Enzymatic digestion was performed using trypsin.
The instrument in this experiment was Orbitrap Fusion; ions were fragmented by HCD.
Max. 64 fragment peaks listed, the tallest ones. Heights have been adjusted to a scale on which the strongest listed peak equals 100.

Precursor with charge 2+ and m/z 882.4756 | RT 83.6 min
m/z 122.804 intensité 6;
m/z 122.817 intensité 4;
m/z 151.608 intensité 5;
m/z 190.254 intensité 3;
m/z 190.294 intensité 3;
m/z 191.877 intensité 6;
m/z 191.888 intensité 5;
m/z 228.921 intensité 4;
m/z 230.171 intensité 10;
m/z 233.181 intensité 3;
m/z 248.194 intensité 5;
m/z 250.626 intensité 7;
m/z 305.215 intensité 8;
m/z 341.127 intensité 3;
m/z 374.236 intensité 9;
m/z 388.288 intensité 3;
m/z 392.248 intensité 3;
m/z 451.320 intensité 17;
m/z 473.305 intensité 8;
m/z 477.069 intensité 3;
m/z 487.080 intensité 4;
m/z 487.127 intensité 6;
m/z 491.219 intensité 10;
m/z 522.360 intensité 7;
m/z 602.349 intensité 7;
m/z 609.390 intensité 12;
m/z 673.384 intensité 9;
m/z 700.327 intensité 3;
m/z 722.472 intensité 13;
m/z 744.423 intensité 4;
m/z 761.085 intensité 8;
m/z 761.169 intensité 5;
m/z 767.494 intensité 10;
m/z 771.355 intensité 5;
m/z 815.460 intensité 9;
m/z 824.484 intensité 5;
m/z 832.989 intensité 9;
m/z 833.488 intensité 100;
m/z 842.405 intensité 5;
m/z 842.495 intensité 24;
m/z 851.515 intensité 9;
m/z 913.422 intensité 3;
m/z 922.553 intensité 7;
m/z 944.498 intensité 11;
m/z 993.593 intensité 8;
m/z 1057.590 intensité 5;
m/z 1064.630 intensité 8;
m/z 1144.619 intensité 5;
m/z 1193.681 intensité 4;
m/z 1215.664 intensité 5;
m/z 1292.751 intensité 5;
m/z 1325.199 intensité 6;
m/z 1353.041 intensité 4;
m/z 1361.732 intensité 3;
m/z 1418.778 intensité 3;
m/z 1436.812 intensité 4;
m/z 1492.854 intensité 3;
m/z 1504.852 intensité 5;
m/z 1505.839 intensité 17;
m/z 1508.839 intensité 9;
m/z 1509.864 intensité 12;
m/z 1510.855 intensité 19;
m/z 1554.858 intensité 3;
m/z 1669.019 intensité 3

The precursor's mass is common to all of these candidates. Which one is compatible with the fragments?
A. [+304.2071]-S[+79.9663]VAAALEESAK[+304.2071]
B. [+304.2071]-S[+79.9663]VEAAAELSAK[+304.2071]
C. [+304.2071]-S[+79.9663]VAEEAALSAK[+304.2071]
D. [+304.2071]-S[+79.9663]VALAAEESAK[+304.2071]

Best fit: B
The counts of b and y ions that match are 5 for A, 14 for B, 8 for C and 5 for D.

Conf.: 99%
Peak identities: 305.215 intact tag; 451.320 y1; 473.305 b2-98; 522.360 y2; 602.349 b3-98; 609.390 y3; 673.384 b4-98; 700.327 b3; 722.472 y4; 744.423 b5-98; 771.355 b4; 815.460 b6-98; 833.488 prec-98^2+; 842.405 b5; 851.515 y5; 913.422 b6; 922.553 y6; 944.498 b7-98; 993.593 y7; 1057.590 b8-98; 1064.630 y8; 1144.619 b9-98; 1193.681 y9; 1215.664 b10-98; 1292.751 y10